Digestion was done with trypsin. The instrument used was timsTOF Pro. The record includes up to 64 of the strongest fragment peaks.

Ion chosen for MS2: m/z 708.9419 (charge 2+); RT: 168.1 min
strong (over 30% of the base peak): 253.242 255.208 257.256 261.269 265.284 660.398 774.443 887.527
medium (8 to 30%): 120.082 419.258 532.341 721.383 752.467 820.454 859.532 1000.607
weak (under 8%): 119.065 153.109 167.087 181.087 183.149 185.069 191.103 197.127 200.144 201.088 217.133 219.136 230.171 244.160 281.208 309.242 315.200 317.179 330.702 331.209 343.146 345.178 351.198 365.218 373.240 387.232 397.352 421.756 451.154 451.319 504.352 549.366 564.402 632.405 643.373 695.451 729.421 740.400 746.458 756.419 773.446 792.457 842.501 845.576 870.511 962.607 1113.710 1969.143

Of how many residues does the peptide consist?
Length: 10 residues.

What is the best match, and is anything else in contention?
[+304.2071]-NLQNLLILTA [almost certain, 99%]

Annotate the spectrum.
191.103 y2; 419.258 b1; 504.352 a2; 532.341 b2; 632.405 a3; 643.373 b3-NH3; 660.398 b3; 774.443 b4; 859.532 a5; 887.527 b5; 1000.607 b6

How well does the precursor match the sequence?
Calculation gives m/z 708.9409, hence an error of +1.4 ppm.

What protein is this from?
Clathrin heavy chain 1 (H671_7g18204, A0A061I1I7), residues 1682 to 1691 (other genes whose proteins hold it: 2).

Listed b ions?
b1, b2, b3, b4, b5 and b6.

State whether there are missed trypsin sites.
The peptide contains none.